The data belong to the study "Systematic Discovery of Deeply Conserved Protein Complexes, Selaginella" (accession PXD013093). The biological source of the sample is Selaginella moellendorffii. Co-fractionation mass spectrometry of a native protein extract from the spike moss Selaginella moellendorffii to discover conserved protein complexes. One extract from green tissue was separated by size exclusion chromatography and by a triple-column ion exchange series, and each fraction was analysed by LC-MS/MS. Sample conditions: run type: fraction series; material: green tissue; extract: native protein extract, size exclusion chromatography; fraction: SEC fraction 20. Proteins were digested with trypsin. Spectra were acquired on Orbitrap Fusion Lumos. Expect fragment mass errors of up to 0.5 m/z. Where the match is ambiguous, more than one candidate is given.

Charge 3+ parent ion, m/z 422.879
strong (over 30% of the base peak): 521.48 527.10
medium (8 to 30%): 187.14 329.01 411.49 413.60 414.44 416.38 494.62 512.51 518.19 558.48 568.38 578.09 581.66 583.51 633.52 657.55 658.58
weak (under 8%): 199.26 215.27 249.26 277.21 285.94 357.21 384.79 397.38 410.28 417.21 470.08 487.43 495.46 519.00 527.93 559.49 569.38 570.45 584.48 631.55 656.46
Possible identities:
#1 DVNHFAADIHK | secure
Calculated mass: 1265.6153 Da; Explained intensity: 31%; Backbone bonds with an ion: 5 of 10; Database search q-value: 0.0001
Fragment ions:
a2: 187.14
b2: 215.27
y3: 397.38
y8++: 470.08
y4: 512.51
y9++: 527.10
y5: 583.51
y5 iso1: 584.48